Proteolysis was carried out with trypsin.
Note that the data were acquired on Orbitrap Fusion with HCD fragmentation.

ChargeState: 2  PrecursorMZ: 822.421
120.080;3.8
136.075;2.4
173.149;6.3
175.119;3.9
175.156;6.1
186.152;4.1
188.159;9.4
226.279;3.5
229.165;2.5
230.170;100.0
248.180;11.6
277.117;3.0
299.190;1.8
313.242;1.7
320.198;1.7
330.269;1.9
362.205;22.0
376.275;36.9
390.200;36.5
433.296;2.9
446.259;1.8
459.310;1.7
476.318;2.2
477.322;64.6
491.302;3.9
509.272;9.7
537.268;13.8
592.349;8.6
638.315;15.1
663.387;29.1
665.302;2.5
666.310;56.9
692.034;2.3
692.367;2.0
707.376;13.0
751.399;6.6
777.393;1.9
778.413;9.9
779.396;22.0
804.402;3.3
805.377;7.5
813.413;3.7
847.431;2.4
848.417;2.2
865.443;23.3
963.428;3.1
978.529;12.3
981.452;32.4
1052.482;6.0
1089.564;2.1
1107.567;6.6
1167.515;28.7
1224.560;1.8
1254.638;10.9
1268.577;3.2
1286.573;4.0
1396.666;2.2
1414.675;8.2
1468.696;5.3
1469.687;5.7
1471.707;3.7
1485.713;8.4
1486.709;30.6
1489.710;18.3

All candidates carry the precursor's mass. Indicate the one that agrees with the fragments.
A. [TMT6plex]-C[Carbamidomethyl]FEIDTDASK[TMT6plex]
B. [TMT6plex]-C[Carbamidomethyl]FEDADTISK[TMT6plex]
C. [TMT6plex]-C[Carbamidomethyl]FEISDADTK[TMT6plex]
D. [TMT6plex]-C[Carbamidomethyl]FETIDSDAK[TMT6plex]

C, peptide [TMT6plex]-C[Carbamidomethyl]FEISDADTK[TMT6plex]. Counting the matched b and y ions gives 10 for A, 8 for B, 16 for C and 8 for D.

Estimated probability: 99%
Peak identities: 230.170: intact tag, 477.322: y2, 666.310: b3, 376.275: y1, 390.200: b1, 981.452: b6, 663.387: y4, 1167.515: b8, 865.443: y6, 362.205: a1, 779.396: b4, 638.315: a3, 537.268: b2, 978.529: y7, 1254.638: y9, 778.413: y5, 509.272: a2, 592.349: y3, 751.399: a4, 1107.567: y8, 1052.482: b7, 120.080: immonium F, 813.413: prec-H2O^2+, 277.117: int(FE), 847.431: y6-H2O, 848.417: b5-H2O, 1089.564: y8-H2O, 459.310: y2-H2O